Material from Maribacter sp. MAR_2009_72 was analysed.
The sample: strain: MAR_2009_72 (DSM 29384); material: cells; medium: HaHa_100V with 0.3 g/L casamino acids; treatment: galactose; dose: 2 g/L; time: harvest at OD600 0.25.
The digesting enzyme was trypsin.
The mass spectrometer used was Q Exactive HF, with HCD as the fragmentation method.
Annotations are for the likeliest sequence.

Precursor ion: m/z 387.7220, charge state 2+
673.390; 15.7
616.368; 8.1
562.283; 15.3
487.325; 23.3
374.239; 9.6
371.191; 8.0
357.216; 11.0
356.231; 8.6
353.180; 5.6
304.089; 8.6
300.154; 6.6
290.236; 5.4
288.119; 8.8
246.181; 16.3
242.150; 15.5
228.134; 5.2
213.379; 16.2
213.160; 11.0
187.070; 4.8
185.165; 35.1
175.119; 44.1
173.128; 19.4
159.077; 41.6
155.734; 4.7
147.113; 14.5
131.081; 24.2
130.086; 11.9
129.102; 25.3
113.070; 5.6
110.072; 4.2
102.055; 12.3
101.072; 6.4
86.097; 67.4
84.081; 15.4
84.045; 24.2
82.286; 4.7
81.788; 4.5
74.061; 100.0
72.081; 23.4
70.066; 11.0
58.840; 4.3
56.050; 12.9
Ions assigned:
72.08	V immonium
74.06	a1
84.05	E-H2O immonium
84.08	K-NH3 immonium
86.10	L/I immonium
101.07	Q immonium
102.06	E immonium
129.10	y1-H2O
130.09	y1-NH3
131.08	a2
147.11	y1
159.08	b2
187.07	int GE
228.13	int QV
242.15	int IQ
246.18	y2
288.12	b3
300.15	int GEI
353.18	int EIQ-H2O
356.23	y3-H2O
357.22	y3-NH3
371.19	int EIQ
374.24	y3
487.33	y4
616.37	y5
673.39	y6
Possible sequences:
- TGEIQVK, very high, 99%
Modified residues: none
Chemical formula: C33H59N9O12
Precursor error: +1.5 ppm
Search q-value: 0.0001
Order taken from the database: none